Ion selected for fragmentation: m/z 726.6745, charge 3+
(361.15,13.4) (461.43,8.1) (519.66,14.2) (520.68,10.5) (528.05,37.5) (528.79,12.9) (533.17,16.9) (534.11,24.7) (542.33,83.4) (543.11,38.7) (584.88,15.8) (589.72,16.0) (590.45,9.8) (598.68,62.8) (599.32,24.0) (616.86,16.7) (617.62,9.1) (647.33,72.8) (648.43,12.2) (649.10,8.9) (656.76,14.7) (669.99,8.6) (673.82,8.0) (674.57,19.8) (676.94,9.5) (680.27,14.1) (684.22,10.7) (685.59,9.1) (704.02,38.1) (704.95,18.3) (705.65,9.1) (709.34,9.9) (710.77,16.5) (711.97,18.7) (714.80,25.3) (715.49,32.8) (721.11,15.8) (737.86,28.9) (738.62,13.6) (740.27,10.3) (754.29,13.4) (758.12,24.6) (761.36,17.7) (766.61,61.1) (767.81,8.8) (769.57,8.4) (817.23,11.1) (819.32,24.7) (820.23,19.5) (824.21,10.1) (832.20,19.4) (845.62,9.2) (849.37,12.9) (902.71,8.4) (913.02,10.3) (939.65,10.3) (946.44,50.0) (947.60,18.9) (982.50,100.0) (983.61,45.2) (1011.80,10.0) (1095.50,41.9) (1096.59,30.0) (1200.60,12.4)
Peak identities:
361.15,y3 +GER
819.32,y7
982.50,y8 +Y
1095.50,y9 +L
616.86,y10++ +H
673.82,y11++ +N
709.34,y12++ +A
766.61,y14++ +GG
824.21,y15++ +D
939.65,y17++ +C(cam)A
647.33,b4
761.36,b6 +GG
832.20,b7 +A
946.44,b8 +N
542.33,b9++ +H
598.68,b10++ +L
680.27,b11++ +Y
704.02,y6 or b5
737.86,y13++ or b12++
648.43,b4 iso1
947.60,b8 iso1
983.61,y8 iso1
1096.59,y9 iso1
Call: (tmt)-AC(cam)ADGGANHLYDLTEGER (0.99)
Precursor mass error: +0.3 ppm
Share of listed intensity explained: 56%
Cleavages seen: 10 of 17
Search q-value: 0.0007
Neutral mass: 2177.002 Da
Order not shown by the fragments: C2-A3, D12-E15, G16-R18

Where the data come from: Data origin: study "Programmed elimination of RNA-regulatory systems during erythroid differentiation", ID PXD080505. The study's record names Homo sapiens and Mus musculus. Sample conditions: material: sorted blood reticulocytes; method: TMT multiplexed, SPS-MS3 with FAIMS; fraction: BPRP fraction 06. The enzyme used for digestion was trypsin. Fragmentation method: CID. Fragment tolerance: 0.5 m/z.